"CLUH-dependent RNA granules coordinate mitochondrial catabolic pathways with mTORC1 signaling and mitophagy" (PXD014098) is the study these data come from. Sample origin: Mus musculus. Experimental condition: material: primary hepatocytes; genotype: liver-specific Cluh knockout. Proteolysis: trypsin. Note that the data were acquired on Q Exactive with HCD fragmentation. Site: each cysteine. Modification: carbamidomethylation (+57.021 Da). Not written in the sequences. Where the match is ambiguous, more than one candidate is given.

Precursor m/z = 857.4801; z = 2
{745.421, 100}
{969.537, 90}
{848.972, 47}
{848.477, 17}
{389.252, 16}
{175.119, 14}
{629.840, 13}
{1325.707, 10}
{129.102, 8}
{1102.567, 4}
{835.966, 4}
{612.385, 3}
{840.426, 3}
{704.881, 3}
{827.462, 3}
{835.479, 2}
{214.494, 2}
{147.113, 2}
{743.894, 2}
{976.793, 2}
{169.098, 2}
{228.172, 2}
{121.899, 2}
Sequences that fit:
  VKVEREIDGGLETLR - fairly high
Modified residues: none
Chemical formula: C73H128N22O25
Mass error: +2.1 ppm
Share of listed intensity explained: 92%
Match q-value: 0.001
Observed mass: 1712.946 Da
Explained peaks: y1 = 175.12; b2 = 228.17; y3 = 389.25; b5 = 612.39; y11^2 = 629.84; b13-18^2 = 704.88; y13^2 = 743.89; y7 = 745.42; parent-18^2 = 848.48; parent-17^2 = 848.97; b8 = 969.54; y10 = 1102.57; b12 = 1325.71